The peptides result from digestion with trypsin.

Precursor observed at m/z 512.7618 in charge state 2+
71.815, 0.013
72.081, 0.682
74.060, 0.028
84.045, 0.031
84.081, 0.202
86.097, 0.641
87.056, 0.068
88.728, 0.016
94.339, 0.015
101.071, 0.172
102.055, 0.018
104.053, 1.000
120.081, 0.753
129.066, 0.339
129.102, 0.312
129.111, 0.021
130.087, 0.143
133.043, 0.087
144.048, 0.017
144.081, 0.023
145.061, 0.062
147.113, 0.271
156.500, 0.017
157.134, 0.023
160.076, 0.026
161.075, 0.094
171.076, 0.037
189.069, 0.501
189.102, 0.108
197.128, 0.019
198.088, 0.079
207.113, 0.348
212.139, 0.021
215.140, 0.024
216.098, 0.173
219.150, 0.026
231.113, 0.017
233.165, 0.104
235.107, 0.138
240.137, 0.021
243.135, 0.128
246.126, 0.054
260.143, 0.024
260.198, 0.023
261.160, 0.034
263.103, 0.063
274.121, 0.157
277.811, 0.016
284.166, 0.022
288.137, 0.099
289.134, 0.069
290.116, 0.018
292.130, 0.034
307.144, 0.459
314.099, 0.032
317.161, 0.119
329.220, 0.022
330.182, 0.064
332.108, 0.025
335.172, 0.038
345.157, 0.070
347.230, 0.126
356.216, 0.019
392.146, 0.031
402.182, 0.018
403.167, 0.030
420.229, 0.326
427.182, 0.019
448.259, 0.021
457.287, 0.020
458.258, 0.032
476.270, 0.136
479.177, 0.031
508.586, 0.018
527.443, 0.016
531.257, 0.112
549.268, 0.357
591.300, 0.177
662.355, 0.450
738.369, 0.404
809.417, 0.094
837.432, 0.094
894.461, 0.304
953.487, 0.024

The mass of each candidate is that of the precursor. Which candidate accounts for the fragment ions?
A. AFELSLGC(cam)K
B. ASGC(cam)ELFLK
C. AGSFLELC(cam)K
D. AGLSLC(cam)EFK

Answer: C (AGSFLELC(cam)K). The b and y ions that match come to 3 for A, 5 for B, 9 for C and 4 for D.

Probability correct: 99%
Labelled peaks: 120.081 (imm F), 86.097 (imm L/I), 307.144 (y_2), 662.355 (y_5), 549.268 (y_4), 207.113 (internal SF-CO), 129.066 (b_2), 420.229 (y_3), 129.102 (y_1-H2O), 147.113 (y_1), 84.081 (imm K-NH3), 216.098 (b_3), 101.071 (a_2), 274.121 (internal LC(cam)), 130.087 (y_1-NH3), 235.107 (internal SF), 243.135 (internal LE), 531.257 (y_4-H2O), 233.165 (internal FL-CO), 809.417 (y_6), 133.043 (imm C(cam)), 198.088 (b_3-H2O), 345.157 (b_4-H2O), 289.134 (y_2-H2O), 145.061 (internal GS), 246.126 (internal LC(cam)-CO), 261.160 (internal FL), 292.130 (internal GSF), 84.045 (imm E-H2O), 403.167 (internal ELC(cam)), 953.487 (y_8), 215.140 (internal LE-CO), 356.216 (internal LEL), 102.055 (imm E), 290.116 (y_2-NH3)